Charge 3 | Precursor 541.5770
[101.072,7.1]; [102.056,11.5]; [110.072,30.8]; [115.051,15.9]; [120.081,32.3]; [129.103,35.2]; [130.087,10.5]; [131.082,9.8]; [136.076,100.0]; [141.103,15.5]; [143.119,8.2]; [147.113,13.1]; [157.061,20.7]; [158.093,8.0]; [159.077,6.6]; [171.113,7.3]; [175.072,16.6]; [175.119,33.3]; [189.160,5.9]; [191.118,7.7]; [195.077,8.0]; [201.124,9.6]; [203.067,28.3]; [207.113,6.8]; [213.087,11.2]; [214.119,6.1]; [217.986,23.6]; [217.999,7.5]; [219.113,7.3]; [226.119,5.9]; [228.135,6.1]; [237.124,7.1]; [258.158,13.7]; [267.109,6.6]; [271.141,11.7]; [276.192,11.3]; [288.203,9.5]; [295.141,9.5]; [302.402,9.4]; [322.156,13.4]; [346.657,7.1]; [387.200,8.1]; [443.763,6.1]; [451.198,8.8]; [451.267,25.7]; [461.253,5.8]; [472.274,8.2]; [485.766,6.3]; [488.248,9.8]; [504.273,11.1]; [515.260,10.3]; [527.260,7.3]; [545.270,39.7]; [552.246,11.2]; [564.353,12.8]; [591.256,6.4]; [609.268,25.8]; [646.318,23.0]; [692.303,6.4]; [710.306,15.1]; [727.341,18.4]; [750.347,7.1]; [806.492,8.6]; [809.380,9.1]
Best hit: SDSK(gg)FAYTGTEM(ox)R
P(correct): 99%
Formula: C67H103N19O26S
Matched intensity: 47%
Bonds covered: 7 of 12
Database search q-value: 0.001
From protein: Lys-63-specific deubiquitinase BRCC36 (BRCC3, P46736)
Protein positions: 48-60
Organism: Homo sapiens
Precursor neutral mass: 1621.709 Da
Assigned peaks:
102.056,imm E
120.081,imm F
136.076,imm Y
158.093,y1-NH3
175.072,a2
175.119,y1
203.067,b2
258.158,y2-CH4SO
322.156,y2
346.657,y6-H2O²⁺
387.200,y3-CH4SO
451.198,y3
461.253,int. K(gg)FA
488.248,y4-CH4SO
545.270,y5-CH4SO
552.246,y4
591.256,y5-H2O
609.268,y5
646.318,y6-CH4SO
692.303,y6-H2O
750.347,b6
809.380,y7-CH4SO

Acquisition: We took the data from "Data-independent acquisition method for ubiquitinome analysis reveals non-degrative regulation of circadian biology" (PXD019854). The sample was prepared from Homo sapiens. The digest was prepared with trypsin. Data were collected with HCD fragmentation on Q Exactive.